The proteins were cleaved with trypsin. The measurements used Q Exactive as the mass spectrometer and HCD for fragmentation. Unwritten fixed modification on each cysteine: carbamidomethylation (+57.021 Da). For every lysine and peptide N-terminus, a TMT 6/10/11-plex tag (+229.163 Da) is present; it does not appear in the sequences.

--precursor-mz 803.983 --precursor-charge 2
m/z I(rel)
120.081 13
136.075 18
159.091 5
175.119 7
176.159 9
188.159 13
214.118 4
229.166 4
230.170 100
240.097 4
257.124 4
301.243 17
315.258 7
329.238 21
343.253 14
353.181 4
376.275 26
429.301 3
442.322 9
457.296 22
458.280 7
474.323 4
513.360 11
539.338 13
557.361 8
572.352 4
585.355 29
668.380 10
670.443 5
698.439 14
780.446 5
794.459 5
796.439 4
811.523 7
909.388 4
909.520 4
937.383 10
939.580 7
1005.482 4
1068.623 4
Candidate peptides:
1. VQQILQEYK (near certain)
Modified residues: only the fixed ones; Calculated mass: 1605.9496 Da; Intensity explained: 68%; Precursor neutral mass: 1605.951 Da; Order not shown by the fragments: none
Ion assignments: 136.075 -> immonium Y, 230.170 -> whole tag, 257.124 -> internal-QQ, 301.243 -> a1, 329.238 -> b1, 376.275 -> y1, 429.301 -> a2, 457.296 -> b2, 539.338 -> y2, 557.361 -> a3, 585.355 -> b3, 668.380 -> y3, 670.443 -> a4, 698.439 -> b4, 796.439 -> y4, 811.523 -> b5, 909.520 -> y5, 939.580 -> b6, 1068.623 -> b7